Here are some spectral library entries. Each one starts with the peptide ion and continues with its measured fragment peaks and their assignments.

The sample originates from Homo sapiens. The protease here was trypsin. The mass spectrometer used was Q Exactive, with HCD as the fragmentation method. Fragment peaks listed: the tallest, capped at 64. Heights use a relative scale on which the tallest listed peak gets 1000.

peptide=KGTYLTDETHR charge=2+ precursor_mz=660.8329
(129.103,933)
(130.087,66)
(136.076,157) [immonium Y]
(141.103,65)
(147.113,93)
(165.269,146)
(169.098,107) [b2-NH3]
(175.120,619) [y1]
(176.766,60)
(186.125,256) [b2]
(200.104,175)
(218.151,58)
(237.124,98) [int(TY-CO)]
(251.104,94)
(262.152,115)
(265.119,61) [int(TY)]
(269.162,67) [b3-H2O]
(287.172,141) [b3]
(304.130,110) [int(GTY-H2O)]
(312.179,85) [y2]
(322.141,71) [int(GTY)]
(369.225,68)
(402.237,59)
(413.227,213) [y3]
(422.239,90) [a4]
(432.226,106) [b4-H2O]
(450.236,120) [b4]
(493.550,160)
(518.255,65)
(535.326,135) [a5]
(542.270,483) [y4]
(545.311,57) [b5-H2O]
(559.270,59) [y9-H2O++]
(560.280,67)
(563.324,170) [b5]
(568.274,68) [y9++]
(596.792,98)
(597.286,61)
(630.815,58)
(631.315,59)
(638.821,89)
(642.823,112)
(643.315,122)
(651.828,597) [prec-H2O++]
(657.297,311) [y5]
(691.292,168)
(739.820,94)
(758.345,1000) [y6]
(779.401,147) [b7]
(788.346,90)
(871.429,633) [y7]
(892.416,68)
(900.406,66)
(1021.453,91)
(1034.493,440) [y8]
(1117.527,78) [y9-H2O]
(1118.537,85) [y9-H2O iso1]
(1120.535,98)
(1128.540,59) [b10-H2O]
(1135.542,214) [y9]
(1146.548,68) [b10]
(1148.534,58)
(1174.552,96) [y10-H2O]
(1192.564,749) [y10]
Confidence: 99%

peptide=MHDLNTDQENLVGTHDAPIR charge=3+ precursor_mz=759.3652
(126.054,131)
(129.102,175)
(138.054,545)
(147.112,77)
(166.060,155)
(168.065,294)
(175.118,189) [y1]
(186.075,125)
(199.180,400)
(204.086,324)
(215.138,72)
(216.097,80) [int(NT)]
(227.176,424)
(241.113,147) [a2]
(244.094,83) [int(DQ)]
(252.081,197)
(253.094,84) [int(HD)]
(269.108,888) [b2]
(354.694,151) [y6++]
(366.139,77)
(384.135,389) [b3]
(385.257,198) [y3]
(433.729,162) [y8++]
(456.295,442) [y4]
(483.264,148) [y9++]
(497.220,131) [b4]
(571.322,201) [y5]
(599.746,96) [b10++]
(611.262,109) [b5]
(656.287,100) [b11++]
(675.333,90)
(683.353,81)
(708.382,224) [y6]
(715.685,169) [y19+++]
(716.867,71) [y13-NH3++]
(724.359,77)
(748.019,80)
(753.695,91) [prec-NH3+++]
(789.409,90)
(809.430,126) [y7]
(827.337,118) [b7]
(833.418,73) [y15++]
(866.451,1000) [y8]
(876.451,116)
(890.439,97) [y16++]
(890.940,121) [y16++ iso1]
(946.984,74) [y17++]
(955.396,69) [b8]
(962.481,69)
(963.485,111)
(965.520,453) [y9]
(995.984,79) [y18-NH3++]
(1004.492,178) [y18++]
(1061.063,91)
(1076.526,79)
(1077.528,188)
(1078.623,83)
(1084.439,100) [b9]
(1177.572,77)
(1178.577,261)
(1192.651,98) [y11]
(1198.483,132) [b10]
(1291.662,287)
(1311.571,93) [b11]
Confidence: 99%

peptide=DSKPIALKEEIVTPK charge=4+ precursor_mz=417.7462
(120.081,44)
(129.103,1000) [y1-H2O]
(130.087,119) [y1-NH3]
(147.113,244) [y1]
(157.134,87)
(171.113,71) [int(TP-CO)]
(175.072,76) [a2]
(183.150,146) [int(PI-CO)]
(199.108,62) [int(TP)]
(201.124,42) [int(VT)]
(203.067,58) [b2]
(211.145,49) [int(PI)]
(216.135,78) [int(SK)]
(226.156,153) [y2-H2O]
(239.637,50)
(240.135,47) [int(KE-H2O)]
(244.166,822) [y2]
(248.151,71)
(257.156,240)
(258.146,55) [int(KE)]
(259.093,46) [int(EE)]
(260.140,88)
(282.182,83) [int(PIA)]
(288.135,66)
(295.141,47)
(301.188,178)
(311.246,58)
(313.152,100) [b3-H2O]
(331.162,55) [b3]
(333.671,46)
(345.214,437) [y3]
(387.188,55) [int(KEE)]
(395.267,48) [int(PIAL)]
(398.278,48)
(410.205,44) [b4-H2O]
(426.272,145) [y4-H2O]
(426.715,169)
(428.214,49) [b4]
(444.283,197) [y4]
(472.278,166) [y8++]
(482.262,41)
(500.273,103) [int(LKEE)]
(523.288,41) [b5-H2O]
(523.361,54) [int(PIALK)]
(528.823,51) [y9++]
(541.300,110) [b5]
(556.305,141) [b10++]
(564.339,73) [y10++]
(571.310,53)
(598.849,42)
(599.349,62)
(612.336,60) [b6]
(634.395,48)
(666.331,44)
(669.406,53) [y12++]
(684.394,42)
(686.409,54) [y6]
(707.410,50) [b7-H2O]
(725.421,119) [b7]
(781.447,112)
(815.453,165) [y7]
(852.423,60)
(894.530,51)
(943.550,63) [y8]
Confidence: 99%

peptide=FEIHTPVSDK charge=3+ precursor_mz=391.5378
(120.081,1000) [immonium F]
(129.103,187) [y1-H2O]
(130.087,116) [y1-NH3]
(136.076,172)
(147.113,174) [y1]
(149.024,194)
(166.062,28)
(167.035,34)
(169.134,36) [int(PV-CO)]
(173.129,52)
(175.108,24)
(175.120,95)
(177.103,105)
(183.114,75)
(186.092,29)
(195.077,24)
(197.129,47) [int(PV)]
(201.124,50)
(207.114,102)
(215.140,59)
(218.151,58)
(235.108,77)
(239.115,46) [int(HT)]
(242.667,43)
(244.166,76)
(249.124,133) [a2]
(251.151,82) [int(IH)]
(262.140,46) [y2]
(263.140,56)
(264.134,30) [b4++]
(273.151,56) [y5++]
(274.120,33)
(277.119,59) [b2]
(329.194,36)
(333.177,27)
(349.173,130) [y3]
(352.199,35) [int(IHT)]
(355.163,26)
(362.184,36) [int(EIH-H2O)]
(380.194,40) [int(EIH)]
(383.200,145) [y7-H2O++]
(399.189,29) [int(PVSD)]
(435.237,141) [int(HTPV)]
(439.741,69) [y8-H2O++]
(444.211,32)
(444.283,28)
(448.241,49) [y4]
(462.221,64)
(468.247,25)
(481.248,26)
(484.326,203)
(495.258,68)
(504.263,66) [y9-H2O++]
(527.259,27) [b4]
(545.295,165) [y5]
(548.321,79)
(579.291,113)
(581.331,34)
(583.394,71)
(609.290,33)
(619.359,72)
(646.343,80) [y6]
(684.442,53)
(765.392,25) [y7-H2O]
Confidence: 99%

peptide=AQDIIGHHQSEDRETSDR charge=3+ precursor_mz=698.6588
(129.103,46)
(166.050,34)
(174.703,36)
(175.120,398) [y1]
(183.077,188) [b2-NH3]
(187.145,27)
(200.104,337) [b2]
(201.124,33) [int(DI-CO)]
(229.119,30) [int(DI)]
(244.094,76) [int(QD)]
(298.105,88) [b3-NH3]
(315.131,686) [b3]
(345.225,86)
(382.189,112) [y6++]
(400.221,158) [a4]
(411.189,30) [b4-NH3]
(428.215,215) [b4]
(439.703,134) [y7++]
(478.227,36) [y4]
(499.556,33)
(513.305,28)
(518.564,62)
(547.741,53) [y9++]
(556.258,81)
(556.593,92)
(589.260,41) [y5-H2O]
(593.953,120) [y15+++]
(611.772,68) [y10++]
(632.295,168) [y16+++]
(649.332,176)
(649.832,176)
(668.978,65)
(669.308,212)
(674.979,69) [y17+++]
(678.641,29)
(680.300,295) [y11++]
(686.982,124)
(689.311,37)
(689.805,60)
(692.656,91) [prec-H2O+++]
(692.990,129) [prec-NH3+++]
(707.387,30) [a7]
(735.383,43) [b7]
(748.831,206) [y12++]
(763.371,44) [y6]
(768.333,42) [y13-H2O++]
(768.830,88) [y13-NH3++]
(777.340,1000) [y13++]
(824.874,38) [y14-H2O++]
(825.375,77) [y14-NH3++]
(833.883,725) [y14++]
(838.877,39)
(881.915,28) [y15-NH3++]
(890.424,192) [y15++]
(938.927,52) [y16-H2O++]
(939.429,109) [y16-NH3++]
(947.938,593) [y16++]
(960.429,53) [b17++]
(1051.406,61)
(1060.531,43)
(1379.562,30)
(1380.567,36)
(1492.650,29)
(1720.757,29)
Confidence: 99%

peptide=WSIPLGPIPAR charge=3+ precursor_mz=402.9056
(120.081,42)
(127.087,47) [int(GP-CO)]
(129.103,20)
(130.066,38)
(132.081,36)
(136.076,17)
(141.103,21) [int(PA-CO)]
(147.113,18)
(155.082,110) [int(GP)]
(158.093,23) [y1-NH3]
(159.092,123) [immonium W]
(161.093,14)
(169.098,33) [int(PA)]
(170.061,16)
(172.109,76) [y3++]
(173.129,15)
(175.120,279) [y1]
(183.150,300) [int(IP-CO)]
(185.081,21)
(186.125,20)
(211.145,123) [int(IP)]
(229.130,19) [y2-NH3]
(240.171,38)
(246.157,42) [y2]
(256.109,67) [b2-H2O]
(256.144,25)
(257.093,15)
(268.167,120) [int(PLG)]
(274.120,39) [b2]
(277.178,46) [y5++]
(280.166,22)
(283.178,16)
(284.140,26)
(285.193,20)
(320.226,15)
(321.171,16)
(325.199,40) [y3-H2O]
(326.183,104) [y3-NH3]
(342.182,27)
(343.210,1000) [y3]
(349.166,25)
(353.162,25)
(367.176,17)
(369.193,79) [b3-H2O]
(370.176,23)
(371.172,33)
(387.203,37) [b3]
(393.250,22)
(426.251,42)
(450.273,71)
(454.246,40)
(456.294,106) [y4]
(466.247,47) [b4-H2O]
(467.225,22)
(484.257,55) [b4]
(523.268,32)
(541.279,35)
(553.348,177) [y5]
(608.360,16)
(610.369,193) [y6]
(626.368,24) [a6]
(636.352,93) [b6-H2O]
(654.363,59) [b6]
(723.457,18) [y7]
Confidence: 99%